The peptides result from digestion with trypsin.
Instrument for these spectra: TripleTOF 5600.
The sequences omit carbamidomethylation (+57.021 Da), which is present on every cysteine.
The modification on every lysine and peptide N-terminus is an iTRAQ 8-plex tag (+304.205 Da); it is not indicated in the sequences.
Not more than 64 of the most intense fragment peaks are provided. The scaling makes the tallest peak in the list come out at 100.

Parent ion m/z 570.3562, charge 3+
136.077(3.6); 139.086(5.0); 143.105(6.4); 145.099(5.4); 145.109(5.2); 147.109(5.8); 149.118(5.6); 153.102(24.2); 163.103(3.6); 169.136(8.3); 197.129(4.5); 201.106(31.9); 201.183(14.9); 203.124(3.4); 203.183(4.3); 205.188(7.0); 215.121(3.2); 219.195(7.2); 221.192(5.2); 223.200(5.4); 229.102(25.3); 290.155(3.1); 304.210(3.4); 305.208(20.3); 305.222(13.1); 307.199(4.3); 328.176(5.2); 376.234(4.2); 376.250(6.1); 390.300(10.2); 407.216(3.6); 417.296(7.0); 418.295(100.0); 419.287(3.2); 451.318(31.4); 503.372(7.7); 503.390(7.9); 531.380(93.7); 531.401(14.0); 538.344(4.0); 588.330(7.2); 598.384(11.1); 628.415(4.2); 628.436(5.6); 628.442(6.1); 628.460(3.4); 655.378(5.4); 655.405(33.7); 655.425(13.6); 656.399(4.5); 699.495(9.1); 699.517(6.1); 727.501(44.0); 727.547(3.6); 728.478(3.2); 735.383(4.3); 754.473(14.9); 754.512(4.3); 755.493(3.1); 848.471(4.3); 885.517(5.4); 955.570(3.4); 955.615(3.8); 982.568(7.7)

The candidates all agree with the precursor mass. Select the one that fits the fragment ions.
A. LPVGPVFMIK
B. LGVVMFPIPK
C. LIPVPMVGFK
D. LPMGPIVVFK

Choose C, LIPVPMVGFK. Matched b and y fragment ions: 2 for A, 2 for B, 10 for C and 3 for D.

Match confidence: 99%
Fragment matches: internal-PV 197.129 | internal-PM-CO 201.106 | internal-PM 229.102 | a1+ 390.300 | b1+ 418.295 | y1+ 451.318 | a2+ 503.390 | b2+ 531.380 | y2+ 598.384 | b3+ 628.436 | y3+ 655.405 | b4+ 727.501 | y4+ 754.473 | y5+ 885.517 | y6+ 982.568